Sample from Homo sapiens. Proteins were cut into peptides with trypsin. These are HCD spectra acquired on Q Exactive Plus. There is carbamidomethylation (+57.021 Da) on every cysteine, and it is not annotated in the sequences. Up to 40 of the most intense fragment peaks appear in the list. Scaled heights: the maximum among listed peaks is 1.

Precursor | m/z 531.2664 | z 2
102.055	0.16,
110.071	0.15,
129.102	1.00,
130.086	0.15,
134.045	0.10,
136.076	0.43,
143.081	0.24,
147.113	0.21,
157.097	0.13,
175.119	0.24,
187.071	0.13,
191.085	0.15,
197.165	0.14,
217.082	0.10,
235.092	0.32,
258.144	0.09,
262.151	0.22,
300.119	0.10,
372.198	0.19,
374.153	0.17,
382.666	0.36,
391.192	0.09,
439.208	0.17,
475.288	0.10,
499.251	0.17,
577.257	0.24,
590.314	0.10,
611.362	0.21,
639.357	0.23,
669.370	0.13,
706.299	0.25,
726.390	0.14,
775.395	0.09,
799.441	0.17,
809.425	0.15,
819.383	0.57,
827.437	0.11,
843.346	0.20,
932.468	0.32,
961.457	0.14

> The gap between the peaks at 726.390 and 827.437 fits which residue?
Observed 101.047, residue mass 101.048, matched to threonine (T).

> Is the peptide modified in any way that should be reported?
No.

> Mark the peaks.
| m/z | ion |
|---|---|
| 134.045 | y1 |
| 235.092 | y2 |
| 372.198 | b3 |
| 639.357 | b6 |
| 726.390 | b7 |
| 827.437 | b8 |
| 217.082 | y2-H2O |
| 809.425 | b8-H2O |
| 611.362 | a6 |
| 799.441 | a8 |

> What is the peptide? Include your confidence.
* TNRPGISTTD (confidence 99%)